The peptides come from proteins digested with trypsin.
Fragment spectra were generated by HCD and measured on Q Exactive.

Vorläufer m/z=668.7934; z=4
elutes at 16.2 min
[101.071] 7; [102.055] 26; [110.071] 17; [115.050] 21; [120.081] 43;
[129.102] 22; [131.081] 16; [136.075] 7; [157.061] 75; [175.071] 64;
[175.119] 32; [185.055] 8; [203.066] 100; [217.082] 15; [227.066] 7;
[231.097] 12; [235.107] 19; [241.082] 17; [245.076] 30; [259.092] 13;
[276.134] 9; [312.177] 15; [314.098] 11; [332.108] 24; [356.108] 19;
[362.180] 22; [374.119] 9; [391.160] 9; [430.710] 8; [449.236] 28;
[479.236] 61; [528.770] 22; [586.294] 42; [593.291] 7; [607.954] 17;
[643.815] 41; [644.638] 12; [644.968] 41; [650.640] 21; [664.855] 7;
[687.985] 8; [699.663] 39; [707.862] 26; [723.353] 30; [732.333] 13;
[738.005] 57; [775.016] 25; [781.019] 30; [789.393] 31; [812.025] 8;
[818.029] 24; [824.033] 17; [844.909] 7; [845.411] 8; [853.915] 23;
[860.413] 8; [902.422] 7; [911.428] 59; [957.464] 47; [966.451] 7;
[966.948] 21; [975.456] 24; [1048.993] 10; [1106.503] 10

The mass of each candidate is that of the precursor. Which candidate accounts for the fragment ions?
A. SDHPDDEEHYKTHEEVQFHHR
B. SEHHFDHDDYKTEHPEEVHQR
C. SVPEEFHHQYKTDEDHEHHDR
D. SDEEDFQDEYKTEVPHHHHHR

Select D (SDEEDFQDEYKTEVPHHHHHR). Matched b and y ions stand at 5 for A, 2 for B, 1 for C and 28 for D.

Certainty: 0.99
Peak annotations: 101.07 (immonium Q), 102.06 (immonium E), 110.07 (immonium H), 120.08 (immonium F), 136.08 (immonium Y), 175.07 (a2+), 175.12 (y1+), 185.06 (b2-H2O+), 203.07 (b2+), 217.08 (internal DE-CO), 227.07 (internal DE-H2O), 231.10 (internal TE), 241.08 (internal EE-H2O), 245.08 (internal DE), 259.09 (internal EE), 276.13 (internal FQ), 312.18 (y2+), 314.10 (b3-H2O+), 332.11 (b3+), 356.11 (internal DEE-H2O), 362.18 (y5++), 374.12 (internal DEE), 391.16 (internal DFQ), 430.71 (y6++), 449.24 (y3+), 479.24 (y7++), 528.77 (y8++), 586.29 (y4+), 593.29 (y9++), 607.95 (y14+++), 643.82 (y10++), 650.64 (y15+++), 699.66 (y16+++), 707.86 (y11++), 723.35 (y5+), 738.01 (y17+++), 781.02 (y18+++), 789.39 (y12++), 824.03 (y19+++), 844.91 (y13-H2O++), 845.41 (y13-H2O++ iso1), 853.92 (y13++), 860.41 (y6+), 902.42 (y14-H2O++), 911.43 (y14++), 957.46 (y7+), 966.45 (y15-H2O++), 966.95 (y15-NH3++), 975.46 (y15++), 1048.99 (y16++), 1106.50 (y17++)